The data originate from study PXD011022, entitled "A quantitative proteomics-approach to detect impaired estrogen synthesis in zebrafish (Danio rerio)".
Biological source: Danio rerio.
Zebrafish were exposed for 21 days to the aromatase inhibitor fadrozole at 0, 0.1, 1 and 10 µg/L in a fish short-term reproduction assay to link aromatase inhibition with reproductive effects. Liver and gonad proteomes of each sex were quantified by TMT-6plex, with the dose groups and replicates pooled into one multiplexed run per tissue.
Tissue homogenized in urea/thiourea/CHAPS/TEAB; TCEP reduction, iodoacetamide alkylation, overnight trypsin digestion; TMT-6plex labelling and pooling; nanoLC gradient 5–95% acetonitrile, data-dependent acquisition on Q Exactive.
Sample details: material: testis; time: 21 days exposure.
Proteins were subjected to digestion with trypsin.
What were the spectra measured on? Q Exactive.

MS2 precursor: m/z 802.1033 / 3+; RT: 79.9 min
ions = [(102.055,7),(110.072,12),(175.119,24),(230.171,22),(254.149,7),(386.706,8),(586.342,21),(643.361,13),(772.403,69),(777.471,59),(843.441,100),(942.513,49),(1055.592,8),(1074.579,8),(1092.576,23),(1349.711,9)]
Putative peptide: (tmt)-EGGLGEAVLSAVGEEPGIVVHR (90%)
PTMs: a TMT 6/10/11-plex tag on the N-terminus
Elemental formula: C102[13C]4H175N28[15N]O34
Monoisotopic mass: 2403.2961 Da
Mass error: -3.3 ppm
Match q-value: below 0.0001
Protein's organism: Danio rerio
Stretches of unproven order: E1-L4, S10-V12, G13-E15, P16-H21
Peak annotations:
- 102.055: immonium E
- 110.072: immonium H
- 175.119: y1
- 230.171: whole tag
- 586.342: b4
- 643.361: b5
- 772.403: b6
- 777.471: y7
- 843.441: b7
- 942.513: b8
- 1055.592: b9
- 1074.579: y10-H2O
- 1092.576: y10
- 1349.711: y13